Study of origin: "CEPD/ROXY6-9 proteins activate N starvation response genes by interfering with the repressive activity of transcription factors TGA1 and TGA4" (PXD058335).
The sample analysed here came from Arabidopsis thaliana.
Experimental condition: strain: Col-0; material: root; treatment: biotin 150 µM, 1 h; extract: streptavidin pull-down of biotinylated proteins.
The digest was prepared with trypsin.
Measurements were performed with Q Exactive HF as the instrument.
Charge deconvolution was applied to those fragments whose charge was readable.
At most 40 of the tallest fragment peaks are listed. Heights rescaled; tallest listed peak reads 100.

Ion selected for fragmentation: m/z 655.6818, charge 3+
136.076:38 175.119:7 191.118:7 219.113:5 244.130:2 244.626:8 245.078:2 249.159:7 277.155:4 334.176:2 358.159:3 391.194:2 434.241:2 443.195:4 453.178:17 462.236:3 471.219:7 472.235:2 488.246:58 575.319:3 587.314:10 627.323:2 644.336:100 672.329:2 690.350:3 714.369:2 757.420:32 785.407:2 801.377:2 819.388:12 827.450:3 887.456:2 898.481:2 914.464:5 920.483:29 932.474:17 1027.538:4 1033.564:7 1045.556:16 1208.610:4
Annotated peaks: Imm-Y (136.076), y1 (175.119), a2 (191.118), b2 (219.113), internal SGV (244.130), y4^2 (244.626), internal DE (245.078), internal LY-CO (249.159), internal LY (277.155), internal YLG (334.176), internal LDE (358.159), y3 (391.194), a5 (434.241), b5 (462.236), y4-NH3 (471.219), y4 (488.246), b6 (575.319), y5 (587.314), y6 (644.336), b7-H2O (672.329), b7 (690.350), y7 (757.420), b8-H2O (801.377), b8 (819.388), b9-H2O (914.464), y8 (920.483), b9 (932.474), b10-H2O (1027.538), y9 (1033.564), b10 (1045.556), b11 (1208.610)
Proposed peptides:
- FASGVLDELLYLGVPSER	very strong, 99%
PTMs: none; Calculated monoisotopic mass: 1964.0255 Da; Share of listed intensity explained: 92%; Backbone bonds with an ion: 13 of 17; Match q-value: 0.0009; Neutral mass: 1964.024 Da; Order not shown by the fragments: F1-A2, S3-V5, S16-E17